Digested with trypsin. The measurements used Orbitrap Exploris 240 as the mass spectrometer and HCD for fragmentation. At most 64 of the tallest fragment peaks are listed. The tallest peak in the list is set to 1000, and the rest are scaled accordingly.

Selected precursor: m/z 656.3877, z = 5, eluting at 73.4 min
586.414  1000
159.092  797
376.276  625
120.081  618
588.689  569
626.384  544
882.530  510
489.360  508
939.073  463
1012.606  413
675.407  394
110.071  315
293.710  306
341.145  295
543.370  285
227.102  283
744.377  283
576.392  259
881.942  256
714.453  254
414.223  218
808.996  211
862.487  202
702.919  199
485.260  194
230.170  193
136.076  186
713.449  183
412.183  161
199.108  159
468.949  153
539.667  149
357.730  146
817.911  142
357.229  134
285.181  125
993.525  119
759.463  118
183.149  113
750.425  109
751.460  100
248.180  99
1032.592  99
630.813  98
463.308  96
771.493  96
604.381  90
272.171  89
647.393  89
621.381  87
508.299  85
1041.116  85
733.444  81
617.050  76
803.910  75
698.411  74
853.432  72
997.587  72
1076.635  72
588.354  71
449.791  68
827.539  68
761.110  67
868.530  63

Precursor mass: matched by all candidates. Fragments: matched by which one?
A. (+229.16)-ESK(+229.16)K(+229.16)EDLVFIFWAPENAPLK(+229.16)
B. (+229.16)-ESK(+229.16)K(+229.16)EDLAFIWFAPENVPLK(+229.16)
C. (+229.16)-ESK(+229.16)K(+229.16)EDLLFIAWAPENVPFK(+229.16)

(+229.16)-ESK(+229.16)K(+229.16)EDLVFIFWAPENAPLK(+229.16), candidate A.

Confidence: secure, 99%
Identified fragments:
m/z 586.41: y3
m/z 159.09: immonium W
m/z 376.28: y1
m/z 120.08: immonium F
m/z 588.69: b9^3
m/z 626.38: b10^3
m/z 882.53: b9^2
m/z 489.36: y2
m/z 939.07: b10^2
m/z 1012.61: b11^2
m/z 675.41: b11^3
m/z 293.71: y3^2
m/z 341.15: internal PEN
m/z 227.10: internal PE
m/z 809.00: b8^2
m/z 702.92: b6^2
m/z 230.17: cleaved tag
m/z 412.18: internal APEN
m/z 199.11: internal PE-CO
m/z 468.95: b6^3
m/z 539.67: b8^3
m/z 759.46: b7^2
m/z 771.49: y5
m/z 997.59: y7
m/z 761.11: b13^3
Probably mixed in: (+229.16)-LSFVGELGWELHVPR (3+, m/z 656.70): y2 272.17, y4 508.30, y5 621.38, b5 733.44, y6 750.43, b6 862.49, y8 993.53, b8 1032.59